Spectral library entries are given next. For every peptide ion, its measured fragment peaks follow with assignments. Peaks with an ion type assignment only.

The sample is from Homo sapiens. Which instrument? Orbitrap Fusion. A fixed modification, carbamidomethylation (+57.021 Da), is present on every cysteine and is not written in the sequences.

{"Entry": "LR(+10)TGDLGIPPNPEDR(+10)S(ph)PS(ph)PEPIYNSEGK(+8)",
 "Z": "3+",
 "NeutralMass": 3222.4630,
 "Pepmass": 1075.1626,
 "MZ": [137.1169, 155.1283, 194.1393, 212.1496, 263.1762, 280.2014, 309.1576, 323.1838, 341.1926, 428.2282, 525.2520, 542.2695, 553.3036, 705.3369, 706.3303, 723.4174, 808.5018, 820.8789, 826.4523, 836.4948, 860.9568, 898.4577, 915.4760, 992.9804, 1042.5131, 1042.8491, 1069.5127, 1106.0370, 1106.5381, 1141.5750, 1144.6459, 1145.5229, 1307.6370, 1485.7645],
 "int": [20, 9, 6, 34, 7, 5, 7, 10, 8, 23, 7, 20, 45, 35, 6, 9, 29, 10, 15, 75, 50, 8, 38, 26, 31, 100, 8, 13, 22, 29, 18, 13, 11, 12],
 "ann": ["y(1)-H2O", "y(1)", "y(2)-H2O", "y(2)", "b(2)-NH3", "b(2)", "int(PPN)", "y(3)-H2O", "y(3)", "y(4)", "y(5)-NH3", "y(5)", "b(5)", "y(6)", "y(6) isotope", "b(7)", "a(8)", "y(14)-H3PO4++", "b(15)++", "b(8)", "b(16)-H3PO4++", "y(8)-NH3", "y(8)", "b(18)-H3PO4++", "precursor-H3PO4+++", "precursor-H3PO4+++ isotope", "precursor-NH3+++", "b(20)-H3PO4++", "b(20)-H3PO4++ isotope", "y(10)", "b(11)", "y(20)-H3PO4++", "y(12)-H3PO4", "b(14)"]}
Conf.: secure

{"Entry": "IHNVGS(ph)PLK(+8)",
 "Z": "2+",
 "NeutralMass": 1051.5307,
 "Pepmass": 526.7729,
 "MZ": [137.1164, 155.1270, 223.1558, 251.1506, 268.2102, 365.1940, 365.2647, 421.2426, 434.2829, 464.2590, 470.2318, 491.3081, 517.7723, 589.2859, 590.3783, 688.3568, 704.4196, 802.3969],
 "int": [26, 31, 25, 100, 5, 15, 34, 99, 4, 7, 56, 28, 4, 6, 17, 13, 94, 47],
 "ann": ["y(1)-H2O", "y(1)", "a(2)", "b(2)", "y(2)", "b(3)", "y(3)", "y(8)-H3PO4++", "y(4)-H3PO4", "b(4)", "y(8)++", "y(5)-H3PO4", "precursor-H2O++", "y(5)", "y(6)-H3PO4", "y(6)", "y(7)-H3PO4", "y(7)"]}
Conf.: secure